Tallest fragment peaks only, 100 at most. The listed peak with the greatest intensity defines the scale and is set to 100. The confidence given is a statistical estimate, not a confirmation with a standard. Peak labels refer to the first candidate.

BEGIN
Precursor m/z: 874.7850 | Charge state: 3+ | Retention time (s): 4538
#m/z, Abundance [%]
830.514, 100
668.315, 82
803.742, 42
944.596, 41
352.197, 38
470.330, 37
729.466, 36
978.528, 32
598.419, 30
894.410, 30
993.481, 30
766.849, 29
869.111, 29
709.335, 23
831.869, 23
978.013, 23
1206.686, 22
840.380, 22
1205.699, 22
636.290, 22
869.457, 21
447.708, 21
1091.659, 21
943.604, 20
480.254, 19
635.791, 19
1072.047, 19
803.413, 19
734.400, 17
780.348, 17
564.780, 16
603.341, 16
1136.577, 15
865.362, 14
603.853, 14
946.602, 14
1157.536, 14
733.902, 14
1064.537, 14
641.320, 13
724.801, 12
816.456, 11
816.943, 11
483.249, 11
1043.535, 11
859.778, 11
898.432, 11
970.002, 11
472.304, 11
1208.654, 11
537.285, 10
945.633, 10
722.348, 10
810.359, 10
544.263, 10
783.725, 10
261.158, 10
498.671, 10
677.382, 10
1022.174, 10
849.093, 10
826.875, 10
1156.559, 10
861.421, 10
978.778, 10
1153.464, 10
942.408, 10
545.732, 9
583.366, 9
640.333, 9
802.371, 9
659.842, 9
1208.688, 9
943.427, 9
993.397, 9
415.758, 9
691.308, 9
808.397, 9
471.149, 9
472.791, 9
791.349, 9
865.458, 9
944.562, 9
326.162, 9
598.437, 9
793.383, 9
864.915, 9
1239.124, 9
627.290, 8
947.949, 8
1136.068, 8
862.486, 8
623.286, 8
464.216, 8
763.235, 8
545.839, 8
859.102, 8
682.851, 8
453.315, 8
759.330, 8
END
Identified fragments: int. FI = 261.16; b3+ = 352.20; y7++ = 415.76; b8++ = 447.71; y4-NH3+ = 453.32; y4+ = 470.33; y8++ = 472.30; b4+ = 480.25; b5+ = 537.29; y9++ = 545.84; y5+ = 598.44; y10++ = 603.34; b11-NH3++ = 627.29; b11++ = 635.79; b11++ isotope = 636.29; b6+ = 668.32; b12++ = 709.34; y6+ = 729.47; y12++ = 733.90; y12++ isotope = 734.40; b13++ = 766.85; y7+ = 830.51; b14-NH3++ = 831.87; b14++ = 840.38; p-NH3+++ = 869.11; b8+ = 894.41; y8+ = 943.60; y16++ = 978.01; b9+ = 993.48; y17++ = 1043.54; y18++ = 1072.05; y19++ = 1136.07; y19++ isotope = 1136.58; b10+ = 1156.56; y10+ = 1205.70
Candidate sequences:
- TLHQGMPEVYNFDFITMKPILK, probability 99%
Precursor error: -2.1 ppm | Share of listed intensity explained: 50% | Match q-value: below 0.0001 | From protein: Phospholipase B-like 1 (PLBD1, Q6P4A8) | Precursor neutral mass: 2621.333 Da | Residues the ladder does not order: T1-H3, P7-E8, P19-K22

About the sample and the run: Sampled organism(s): Homo sapiens. Conditions of this sample: material: esophagogastric junction tissue. Cleavage enzyme: trypsin. The measurements were made on autoflex.